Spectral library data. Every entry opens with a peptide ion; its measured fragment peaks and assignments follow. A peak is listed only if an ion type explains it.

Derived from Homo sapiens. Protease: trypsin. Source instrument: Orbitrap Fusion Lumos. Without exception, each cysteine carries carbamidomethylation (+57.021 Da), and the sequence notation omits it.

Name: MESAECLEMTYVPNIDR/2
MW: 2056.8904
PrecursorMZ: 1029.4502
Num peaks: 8
175.118 33 y(1)
614.325 100 y(5)
713.387 28 y(6)
876.455 30 y(7)
977.511 30 y(8)
1237.592 36 y(10)
1350.655 24 y(11)
1510.707 37 y(12)
Probability: 0.99